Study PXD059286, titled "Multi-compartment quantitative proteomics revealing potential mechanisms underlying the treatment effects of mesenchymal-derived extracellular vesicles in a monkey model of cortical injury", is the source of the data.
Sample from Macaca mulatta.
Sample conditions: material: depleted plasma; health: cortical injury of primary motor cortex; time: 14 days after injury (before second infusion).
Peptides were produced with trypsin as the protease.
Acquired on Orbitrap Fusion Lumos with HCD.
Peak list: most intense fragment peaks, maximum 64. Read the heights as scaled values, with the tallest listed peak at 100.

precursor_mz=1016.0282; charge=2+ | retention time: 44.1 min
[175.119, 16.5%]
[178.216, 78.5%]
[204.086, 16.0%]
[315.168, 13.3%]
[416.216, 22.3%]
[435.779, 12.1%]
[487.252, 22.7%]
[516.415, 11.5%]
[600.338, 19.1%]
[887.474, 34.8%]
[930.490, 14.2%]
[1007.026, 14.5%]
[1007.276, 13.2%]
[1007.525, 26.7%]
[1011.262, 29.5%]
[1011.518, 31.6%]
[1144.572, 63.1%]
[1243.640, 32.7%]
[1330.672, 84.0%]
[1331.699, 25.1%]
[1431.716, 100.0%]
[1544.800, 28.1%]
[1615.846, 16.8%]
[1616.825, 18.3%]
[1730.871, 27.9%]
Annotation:
mz,ion
175.12,y1+
1243.64,y11+
1330.67,y12+
1431.72,y13+
1544.80,y14+
1615.85,y15+
1730.87,y16+
416.22,b4+
487.25,b5+
600.34,b6+
887.47,b9+
1144.57,b11+
1007.03,parent-H2O++
1007.53,parent-NH3++
315.17,internal AKD
Peptide: TAKDALTSVQESQVAQQAR
Chance of being right: 0.99
Modifications: none | Molecular formula: C83H143N27O32 | Calculated monoisotopic mass: 2030.0392 Da | Error: +1.3 ppm | Matched intensity: 68% | Bond coverage: 9 of 18 | Precursor neutral mass: 2030.042 Da | Residues whose order the peaks leave open: T1-K3, Q10-E11, S12-A18